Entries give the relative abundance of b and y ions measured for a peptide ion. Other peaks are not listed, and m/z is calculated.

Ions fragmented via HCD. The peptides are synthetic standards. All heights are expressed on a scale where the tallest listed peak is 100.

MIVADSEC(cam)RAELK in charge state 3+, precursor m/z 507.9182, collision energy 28
> (147.113,4) "y1"
> (230.642,1) "y4(2+)"
> (245.132,13) "b2"
> (260.197,7) "y2"
> (344.200,1) "b3"
> (388.708,1) "y6(2+)"
> (496.745,10) "y8(2+)"
> (554.259,7) "y9(2+)"
> (589.777,29) "y10(2+)"
> (639.311,100) "y11(2+)"
> (695.853,19) "y12(2+)"
> (776.408,1) "y6"
> (992.483,2) "y8"
> (1107.510,2) "y9"
> (1178.547,2) "y10"

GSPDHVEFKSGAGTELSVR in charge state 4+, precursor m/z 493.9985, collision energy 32
> (145.061,29) "b2"
> (175.119,37) "y1"
> (237.655,5) "y4(2+)"
> (274.187,8) "y2"
> (361.219,100) "y3"
> (474.303,77) "y4"
> (493.932,10) "y14(3+)"
> (539.618,21) "y15(3+)"
> (603.346,26) "y5"
> (610.311,43) "y17(3+)"
> (690.859,8) "y13(2+)"
> (740.394,7) "y14(2+)"
> (750.342,7) "b15(2+)"
> (761.415,19) "y7"
> (889.474,18) "y9"
> (976.506,8) "y10"

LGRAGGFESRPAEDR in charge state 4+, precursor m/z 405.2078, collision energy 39
> (171.113,1) "b2"
> (175.119,91) "y1"
> (290.146,57) "y2"
> (294.143,21) "y5(2+)"
> (327.214,7) "b3"
> (372.193,2) "y6(2+)"
> (398.251,1) "b4"
> (415.709,71) "y7(2+)"
> (419.188,12) "y3"
> (455.272,5) "b5"
> (480.231,25) "y8(2+)"
> (483.239,2) "y13(3+)"
> (490.226,21) "y4"
> (502.247,47) "y14(3+)"
> (512.294,28) "b6"
> (553.765,5) "y9(2+)"
> (582.276,6) "y10(2+)"
> (587.278,100) "y5"
> (610.786,17) "y11(2+)"
> (646.305,26) "y12(2+)"
> (875.437,1) "b9"

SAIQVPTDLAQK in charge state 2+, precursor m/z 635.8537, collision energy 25
> (147.113,1) "y1"
> (159.076,3) "b2"
> (272.160,12) "b3"
> (275.171,1) "y2"
> (346.208,2) "y3"
> (386.714,3) "y7(2+)"
> (400.219,19) "b4"
> (436.248,1) "y8(2+)"
> (459.293,2) "y4"
> (499.287,20) "b5"
> (500.277,6) "y9(2+)"
> (556.819,7) "y10(2+)"
> (574.320,1) "y5"
> (592.338,1) "y11(2+)"
> (596.340,1) "b6"
> (675.367,1) "y6"
> (772.420,100) "y7"
> (812.415,1) "b8"
> (871.488,25) "y8"
> (925.499,1) "b9"
> (996.536,1) "b10"
> (999.547,13) "y9"
> (1112.631,1) "y10"
> (1124.595,1) "b11"

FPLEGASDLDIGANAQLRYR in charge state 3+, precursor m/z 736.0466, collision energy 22
> (175.119,3) "y1"
> (245.128,40) "b2"
> (358.213,23) "b3"
> (487.255,38) "b4"
> (544.277,5) "b5"
> (581.328,41) "y10(2+)"
> (615.314,10) "b6"
> (638.841,2) "y11(2+)"
> (695.383,18) "y12(2+)"
> (752.897,8) "y13(2+)"
> (796.413,30) "y14(2+)"
> (817.373,5) "b8"
> (831.932,13) "y15(2+)"
> (860.442,100) "y16(2+)"
> (924.964,61) "y17(2+)"
> (981.506,62) "y18(2+)"
> (1030.032,6) "y19(2+)"
> (1045.484,9) "b10"